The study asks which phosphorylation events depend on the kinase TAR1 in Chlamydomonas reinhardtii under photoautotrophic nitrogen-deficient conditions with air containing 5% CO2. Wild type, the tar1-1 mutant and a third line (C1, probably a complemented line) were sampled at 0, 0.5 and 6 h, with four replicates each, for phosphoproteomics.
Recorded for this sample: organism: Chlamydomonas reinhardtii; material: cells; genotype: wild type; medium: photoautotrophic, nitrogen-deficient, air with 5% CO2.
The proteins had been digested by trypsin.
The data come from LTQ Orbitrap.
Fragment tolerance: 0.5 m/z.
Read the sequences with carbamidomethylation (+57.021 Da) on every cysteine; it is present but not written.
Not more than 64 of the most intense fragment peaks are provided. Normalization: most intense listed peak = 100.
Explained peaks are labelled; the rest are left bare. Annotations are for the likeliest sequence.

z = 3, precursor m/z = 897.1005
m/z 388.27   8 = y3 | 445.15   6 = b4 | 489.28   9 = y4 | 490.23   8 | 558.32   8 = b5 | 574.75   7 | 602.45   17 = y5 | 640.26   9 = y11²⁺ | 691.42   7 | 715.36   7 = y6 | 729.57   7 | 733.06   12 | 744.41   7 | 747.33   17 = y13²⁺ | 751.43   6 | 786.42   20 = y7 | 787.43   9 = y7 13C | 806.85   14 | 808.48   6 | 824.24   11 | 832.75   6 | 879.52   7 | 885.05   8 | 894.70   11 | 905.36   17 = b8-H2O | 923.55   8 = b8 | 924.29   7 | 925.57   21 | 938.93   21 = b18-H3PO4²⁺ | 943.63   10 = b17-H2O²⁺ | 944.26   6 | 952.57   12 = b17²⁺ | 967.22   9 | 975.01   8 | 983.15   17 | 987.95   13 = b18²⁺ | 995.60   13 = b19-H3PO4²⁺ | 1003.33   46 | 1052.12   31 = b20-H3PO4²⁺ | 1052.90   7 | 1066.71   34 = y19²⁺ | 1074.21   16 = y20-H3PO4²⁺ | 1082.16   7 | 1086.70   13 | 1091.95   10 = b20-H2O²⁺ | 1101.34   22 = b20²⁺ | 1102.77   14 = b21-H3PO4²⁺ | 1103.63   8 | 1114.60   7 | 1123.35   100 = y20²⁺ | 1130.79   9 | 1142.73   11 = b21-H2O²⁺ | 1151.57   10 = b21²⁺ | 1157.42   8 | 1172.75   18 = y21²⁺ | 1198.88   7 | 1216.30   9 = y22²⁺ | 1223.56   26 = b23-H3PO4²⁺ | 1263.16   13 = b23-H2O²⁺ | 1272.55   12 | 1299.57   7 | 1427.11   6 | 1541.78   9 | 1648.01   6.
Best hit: [Acetyl]-SESVISDYGSEDVAQT[Phospho]IAIITQLK
Reliability: 55%
Other possibilities: [Acetyl]-SESVIS[Phospho]DYGSEDVAQTIAIITQLK (30%); [Acetyl]-SESVISDYGS[Phospho]EDVAQTIAIITQLK (10%)
These differ only in where the modification sits.